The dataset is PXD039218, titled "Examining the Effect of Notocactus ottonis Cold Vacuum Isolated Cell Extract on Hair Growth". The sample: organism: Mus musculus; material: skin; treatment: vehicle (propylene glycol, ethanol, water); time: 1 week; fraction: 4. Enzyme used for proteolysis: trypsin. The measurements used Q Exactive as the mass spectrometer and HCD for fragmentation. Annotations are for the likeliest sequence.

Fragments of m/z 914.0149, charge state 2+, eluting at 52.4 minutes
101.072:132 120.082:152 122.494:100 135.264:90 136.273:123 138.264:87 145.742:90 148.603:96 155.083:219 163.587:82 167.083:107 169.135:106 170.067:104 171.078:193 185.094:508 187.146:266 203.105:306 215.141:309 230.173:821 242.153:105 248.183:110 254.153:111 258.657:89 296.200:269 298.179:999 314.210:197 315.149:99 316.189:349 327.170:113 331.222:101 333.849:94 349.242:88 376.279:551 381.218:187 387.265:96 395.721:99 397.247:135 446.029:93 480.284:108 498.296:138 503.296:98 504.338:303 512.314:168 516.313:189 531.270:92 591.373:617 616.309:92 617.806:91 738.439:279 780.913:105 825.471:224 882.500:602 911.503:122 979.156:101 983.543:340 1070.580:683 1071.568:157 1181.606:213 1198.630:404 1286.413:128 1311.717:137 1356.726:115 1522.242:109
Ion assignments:
immonium Q 101.072
immonium F 120.082
b2-H2O 185.094
internal TL-CO 187.146
b2 203.105
internal TL 215.141
whole tag 230.173
internal IQ 242.153
internal TLV-H2O 296.200
b3-H2O 298.179
internal TLV 314.210
b3 316.189
y1 376.279
b4-H2O 397.247
b5-H2O 498.296
y2 504.338
b5 516.313
y3 591.373
y4 738.439
y5 825.471
y6 882.500
y7 983.543
y8 1070.580
b11-H2O 1071.568
y9-NH3 1181.606
y9 1198.630
y10 1311.717
Ranking: {"TTLVTIQSTGSFSQK[TMT6plex]": "99%"}
Formula: C77[13C]4H136N19[15N]O27
Calculated monoisotopic mass: 1825.9988 Da
Share of listed intensity explained: 70%
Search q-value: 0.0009